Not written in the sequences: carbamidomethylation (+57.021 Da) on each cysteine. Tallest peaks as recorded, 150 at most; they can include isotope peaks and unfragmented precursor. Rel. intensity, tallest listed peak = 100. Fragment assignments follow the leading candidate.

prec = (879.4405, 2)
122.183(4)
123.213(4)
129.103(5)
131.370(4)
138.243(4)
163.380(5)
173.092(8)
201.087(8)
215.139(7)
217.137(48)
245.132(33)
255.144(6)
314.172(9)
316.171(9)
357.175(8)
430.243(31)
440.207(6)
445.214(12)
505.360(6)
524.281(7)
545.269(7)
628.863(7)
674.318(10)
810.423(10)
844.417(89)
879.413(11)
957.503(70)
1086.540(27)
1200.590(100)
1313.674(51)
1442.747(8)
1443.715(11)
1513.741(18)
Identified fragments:
430.243 → y4
545.269 → y5 +D
674.318 → y6 +E
844.417 → y8 +GI
957.503 → y9 +L
1086.540 → y10 +E
1200.590 → y11 +N
1313.674 → y12 +L
1513.741 → y14 +AE
245.132 → b2 +ML
316.171 → b3 +A
445.214 → b4 +E
255.144 → y2-NH3
217.137 → a2
173.092 → internal-AE-CO
201.087 → internal-AE
314.172 → internal-LAE
357.175 → internal-ELN
Putative peptide: MLAELNELGIEDASPR, probability 99%
Formula: C74H124N20O27S
Precursor mass error: -0.1 ppm
Explained intensity: 85%
Bonds covered: 10 of 15
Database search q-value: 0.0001
Protein's organism: Trichoplusia ni
Measured neutral mass: 1756.866 Da
Residues whose order the peaks leave open: M1-L2, G9-I10, A13-R16

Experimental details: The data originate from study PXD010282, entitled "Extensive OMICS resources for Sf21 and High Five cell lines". The study's record names Spodoptera frugiperda and Trichoplusia ni. Sample details: strain: High Five; material: cells; extract: tryptic peptides, high pH reversed-phase prefractionated; method: MaxQuant Andromeda peak list, HCD FTMS. Enzyme: trypsin. Processing: isotope clusters collapsed and converted to charge 1; other peaks left as measured.